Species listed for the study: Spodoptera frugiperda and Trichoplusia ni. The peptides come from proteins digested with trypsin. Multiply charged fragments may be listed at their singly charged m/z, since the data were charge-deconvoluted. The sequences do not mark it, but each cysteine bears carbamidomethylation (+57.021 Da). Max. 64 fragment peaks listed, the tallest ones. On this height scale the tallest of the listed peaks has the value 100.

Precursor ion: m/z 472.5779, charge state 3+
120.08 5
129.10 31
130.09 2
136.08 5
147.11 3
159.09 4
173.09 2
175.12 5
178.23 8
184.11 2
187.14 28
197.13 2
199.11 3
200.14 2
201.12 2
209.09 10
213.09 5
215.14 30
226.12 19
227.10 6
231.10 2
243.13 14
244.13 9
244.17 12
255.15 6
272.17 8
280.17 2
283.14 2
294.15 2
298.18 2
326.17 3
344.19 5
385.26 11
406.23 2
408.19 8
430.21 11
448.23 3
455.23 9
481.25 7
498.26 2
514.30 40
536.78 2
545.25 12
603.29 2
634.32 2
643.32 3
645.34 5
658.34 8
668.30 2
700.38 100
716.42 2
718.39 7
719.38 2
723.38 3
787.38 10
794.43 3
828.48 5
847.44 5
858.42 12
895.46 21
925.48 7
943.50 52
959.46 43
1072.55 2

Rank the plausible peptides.
IETLTAELHNM[Oxidation]K
Match probability: 0.99

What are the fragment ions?
129.10	y1-H2O
130.09	y1-NH3
147.11	y1
215.14	a2
243.13	b2
294.15	y2
326.17	b3-H2O
408.19	y3
536.78	y9 2+
545.25	y4
658.34	y5
723.38	y6-CH4SO
787.38	y6
858.42	y7
895.46	y8-CH4SO
959.46	y8
1072.55	y9

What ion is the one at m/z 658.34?
At m/z 658.34: y5, corresponding to the last 5 residues (LHNMK), charge 1+.

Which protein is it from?
Coiled-coil domain-containing protein 102A-like (LOC113494335, A0A7E5VJG4, Trichoplusia ni), residues 204 to 215.

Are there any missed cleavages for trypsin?
Count: 0.

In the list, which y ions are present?
y1, y2, y3, y4, y5, y6, y7, y8 and y9.